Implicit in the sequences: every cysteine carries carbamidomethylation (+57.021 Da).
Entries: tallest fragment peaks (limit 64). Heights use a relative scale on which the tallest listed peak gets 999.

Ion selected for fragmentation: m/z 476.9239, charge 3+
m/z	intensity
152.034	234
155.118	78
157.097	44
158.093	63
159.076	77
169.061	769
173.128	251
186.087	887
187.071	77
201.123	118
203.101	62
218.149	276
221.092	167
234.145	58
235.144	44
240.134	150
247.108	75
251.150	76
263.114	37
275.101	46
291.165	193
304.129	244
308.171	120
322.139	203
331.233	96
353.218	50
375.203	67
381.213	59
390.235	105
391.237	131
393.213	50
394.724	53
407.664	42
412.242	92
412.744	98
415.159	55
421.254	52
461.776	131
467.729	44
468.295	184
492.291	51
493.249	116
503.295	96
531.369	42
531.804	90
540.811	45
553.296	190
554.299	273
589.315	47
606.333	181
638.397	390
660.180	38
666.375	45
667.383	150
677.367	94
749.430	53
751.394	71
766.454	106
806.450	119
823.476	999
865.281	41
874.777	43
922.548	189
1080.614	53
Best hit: GQYGTVGQGLHIAK
Posterior probability: 99%
PTMs: none; Precursor mass error: -1.6 ppm; Explained intensity: 65%; Bonds covered: 9 of 13; Neutral mass: 1427.750 Da; Stretches of unproven order: G1-Q2, G4-T5, G9-L10, A13-K14
Marked peaks: 157.10 [int VG], 158.09 [a2], 159.08 [int GT], 169.06 [b2-17], 186.09 [b2], 201.12 [y2-17], 218.15 [y2], 221.09 [int YG], 251.15 [int LH], 304.13 [int YGT-18], 308.17 [int GLH], 322.14 [int YGT], 331.23 [y3], 412.24 [y8(2+)], 412.74 [y8(2+)+i], 421.25 [int GLHI], 461.78 [y9(2+)], 468.30 [y4], 503.30 [y10-18(2+)], 531.80 [y11-18(2+)], 540.81 [y11(2+)], 638.40 [y6], 677.37 [y13-18(2+)], 749.43 [y7-17], 766.45 [y7], 806.45 [y8-17], 823.48 [y8], 922.55 [y9], 1080.61 [y11]

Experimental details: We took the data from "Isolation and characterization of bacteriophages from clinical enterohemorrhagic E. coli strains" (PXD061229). The sample: organism: Escherichia phage; strain: phi419; material: CsCl-purified phage particles; shiga toxin gene: stx2a present. Digested with trypsin. How were the spectra acquired? On Orbitrap Fusion Lumos, using HCD.